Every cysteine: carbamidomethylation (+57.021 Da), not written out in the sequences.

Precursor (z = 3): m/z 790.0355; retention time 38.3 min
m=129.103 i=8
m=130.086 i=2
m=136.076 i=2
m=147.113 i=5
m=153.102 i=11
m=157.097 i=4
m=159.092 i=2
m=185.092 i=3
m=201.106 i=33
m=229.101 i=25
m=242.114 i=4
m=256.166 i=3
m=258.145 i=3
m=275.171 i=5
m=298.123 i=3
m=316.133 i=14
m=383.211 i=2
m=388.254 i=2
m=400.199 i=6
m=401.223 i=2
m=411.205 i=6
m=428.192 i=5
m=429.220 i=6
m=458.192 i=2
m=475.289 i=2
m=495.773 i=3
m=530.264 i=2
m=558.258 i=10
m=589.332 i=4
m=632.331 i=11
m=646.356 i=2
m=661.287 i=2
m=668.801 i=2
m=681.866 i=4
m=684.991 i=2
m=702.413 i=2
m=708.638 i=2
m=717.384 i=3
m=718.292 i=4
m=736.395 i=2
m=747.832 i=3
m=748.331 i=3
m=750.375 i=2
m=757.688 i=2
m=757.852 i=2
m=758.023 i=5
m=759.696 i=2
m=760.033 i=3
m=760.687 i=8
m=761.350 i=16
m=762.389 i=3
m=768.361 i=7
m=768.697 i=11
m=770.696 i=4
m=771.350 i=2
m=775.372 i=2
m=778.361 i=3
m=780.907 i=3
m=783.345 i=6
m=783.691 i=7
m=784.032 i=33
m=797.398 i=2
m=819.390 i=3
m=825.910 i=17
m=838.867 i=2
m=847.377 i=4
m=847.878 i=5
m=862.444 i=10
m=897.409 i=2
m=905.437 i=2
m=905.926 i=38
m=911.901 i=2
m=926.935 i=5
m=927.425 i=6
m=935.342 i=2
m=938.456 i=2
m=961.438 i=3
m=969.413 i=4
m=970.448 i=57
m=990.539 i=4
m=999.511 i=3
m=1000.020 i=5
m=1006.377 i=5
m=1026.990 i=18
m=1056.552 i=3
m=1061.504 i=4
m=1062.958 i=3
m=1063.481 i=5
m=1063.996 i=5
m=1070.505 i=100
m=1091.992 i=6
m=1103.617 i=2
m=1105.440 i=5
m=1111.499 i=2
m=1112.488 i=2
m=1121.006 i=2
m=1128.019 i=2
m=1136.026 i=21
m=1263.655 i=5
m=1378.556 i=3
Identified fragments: y1 +K 147.113 | y2 +Q 275.171 | y3 +L 388.254 | y4 +S 475.289 | y5 +N 589.332 | y6 +I 702.413 | y7 +C 862.444 | y8 +K 990.539 | y8 2+ 495.773 | y9 +L 1103.617 | y10 +C 1263.655 | y10 2+ 632.331 | y11 2+ +V 681.866 | y12 2+ +A 717.384 | y13 2+ +C 797.398 | y14 2+ +G 825.910 | y15 2+ +C 905.926 | y16 2+ +E 970.448 | y17 2+ +L 1026.990 | y17 3+ 684.991 | y18 2+ +S 1070.505 | y19 2+ +M 1136.026 | y19 3+ 757.688 | b2 +PM 229.101 | b3 +S 316.133 | b4 +L 429.220 | b5 +E 558.258 | b6 +C 718.292 | b8 +GC 935.342 | b9 +A 1006.377 | b10 +V 1105.440 | b12 +CL 1378.556 | b19 2+ 1111.499 | y1-H2O 129.103 | y1-NH3 130.086 | y2-NH3 258.145 | y15-NH3 2+ 897.409 | y16-H2O 2+ 961.438 | y18-H2O 2+ 1061.504 | b3-H2O 298.123 | b4-H2O 411.205 | a2 201.106 | a4 401.223 | a5 530.264 | parent-H2O 3+ 784.032 | y19 3+ M+1 758.023
Assignment: PMSLECGCAVCLKCINSLQK
Est. probability: 0.99
Theoretical neutral mass: 2367.0877 Da | Mass error: -1.3 ppm | Intensity explained: 71% | Backbone bonds with an ion: 19 of 19 | Precursor neutral mass: 2367.085 Da | Residues whose order the peaks leave open: none

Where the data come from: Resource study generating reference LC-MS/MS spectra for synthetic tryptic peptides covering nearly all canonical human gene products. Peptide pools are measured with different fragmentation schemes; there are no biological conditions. Recorded for this sample: run type: standard. Fragmentation used: HCD. Source: synthetic peptides.